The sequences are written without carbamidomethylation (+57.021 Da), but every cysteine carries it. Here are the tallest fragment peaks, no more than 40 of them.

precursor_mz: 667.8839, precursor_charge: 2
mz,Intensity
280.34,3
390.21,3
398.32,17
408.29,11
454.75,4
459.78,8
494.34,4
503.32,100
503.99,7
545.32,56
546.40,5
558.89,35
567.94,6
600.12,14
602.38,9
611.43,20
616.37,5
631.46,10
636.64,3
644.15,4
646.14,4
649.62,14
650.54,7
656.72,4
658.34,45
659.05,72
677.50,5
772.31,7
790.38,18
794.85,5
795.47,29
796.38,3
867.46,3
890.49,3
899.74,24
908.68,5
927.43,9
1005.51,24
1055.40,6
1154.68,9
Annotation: 280.34 (y_2), 408.29 (y_3), 545.32 (y_4), 658.34 (y_5), 795.47 (y_6), 398.32 (y_6 2+), 454.75 (y_7 2+), 1005.51 (y_8), 503.32 (y_8 2+), 567.94 (y_9 2+), 611.43 (y_10 2+), 677.50 (b_6), 790.38 (b_7), 927.43 (b_8), 1055.40 (b_9), 1154.68 (b_10), 390.21 (y_3-H2O), 890.49 (y_7-H2O), 558.89 (y_9-H2O 2+), 602.38 (y_10-H2O 2+), 772.31 (b_7-H2O), 659.05 (prec-H2O 2+), 546.40 (y_4 13C), 796.38 (y_6 13C)
Candidates:
  ISEPLHIHQVR[+6.0201] | 99%
Molecular formula: C53[13C]6H97N19O16
Calculated mass: 1333.7562 Da
Mass error: -2.2 ppm
Explained intensity: 81%
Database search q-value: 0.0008
Species: Mus musculus

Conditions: Sample source (organism): Mus musculus. Recorded for this sample: strain: TtT/GF; material: cultured cells; silac mix: vehicle (light) and TGFβ (heavy); fraction: fraction 16. The protein sample was treated with trypsin for digestion. Acquisition was done on LTQ Orbitrap. The fragment scans are low resolution (about ±0.5 m/z).